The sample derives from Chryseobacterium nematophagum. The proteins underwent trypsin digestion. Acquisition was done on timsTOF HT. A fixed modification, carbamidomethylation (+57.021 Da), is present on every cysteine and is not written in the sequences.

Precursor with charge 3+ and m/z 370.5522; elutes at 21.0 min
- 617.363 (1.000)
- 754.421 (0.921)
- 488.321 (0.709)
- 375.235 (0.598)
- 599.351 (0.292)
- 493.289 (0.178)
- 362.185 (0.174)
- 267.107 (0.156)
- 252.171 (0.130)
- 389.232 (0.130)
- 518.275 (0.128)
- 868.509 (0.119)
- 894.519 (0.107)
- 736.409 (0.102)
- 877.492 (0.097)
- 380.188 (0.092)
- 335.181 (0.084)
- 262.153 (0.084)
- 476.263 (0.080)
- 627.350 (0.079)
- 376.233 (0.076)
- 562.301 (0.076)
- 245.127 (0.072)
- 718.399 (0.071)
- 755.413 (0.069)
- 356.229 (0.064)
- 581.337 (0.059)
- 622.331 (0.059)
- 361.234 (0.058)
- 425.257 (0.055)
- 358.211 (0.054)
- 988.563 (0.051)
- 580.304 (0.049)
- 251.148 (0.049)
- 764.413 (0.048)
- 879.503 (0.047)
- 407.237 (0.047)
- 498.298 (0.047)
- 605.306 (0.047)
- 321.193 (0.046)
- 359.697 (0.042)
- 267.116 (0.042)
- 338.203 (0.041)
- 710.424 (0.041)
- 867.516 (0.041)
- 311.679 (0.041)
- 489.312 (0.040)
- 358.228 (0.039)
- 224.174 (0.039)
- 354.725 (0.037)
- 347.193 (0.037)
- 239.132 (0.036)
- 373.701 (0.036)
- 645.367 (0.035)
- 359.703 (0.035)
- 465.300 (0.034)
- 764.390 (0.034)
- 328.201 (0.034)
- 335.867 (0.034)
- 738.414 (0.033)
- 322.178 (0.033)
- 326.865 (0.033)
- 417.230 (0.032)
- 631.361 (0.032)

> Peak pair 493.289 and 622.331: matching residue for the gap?
Between the peaks lies a gap of 129.042, matching glutamate (E), for which the residue mass is 129.043.

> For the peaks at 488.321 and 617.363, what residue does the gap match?
A gap of 129.042 fits glutamate (E), residue mass 129.043.

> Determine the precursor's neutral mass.
Taking the proton mass 1.00728 off the m/z and then multiplying by 3 gives 1108.635 Da.

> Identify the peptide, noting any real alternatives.
1. NKLHEIISR, probability 99%

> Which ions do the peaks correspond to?
y2-NH3	245.13
y2	262.15
HE internal	267.11
b3	356.23
y3-NH3	358.21
b6-NH3(2+)	359.70
y3	375.24
b4-NH3	476.26
y4	488.32
b4	493.29
y5-H2O	599.35
b5-NH3	605.31
y5	617.36
b5	622.33
y6-H2O	736.41
y6	754.42

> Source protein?
T9SS C-terminal target domain-containing protein (D1632_11065, A0A3M7LF51), residues 37 to 45 (not unique: other genes encoding it, 1).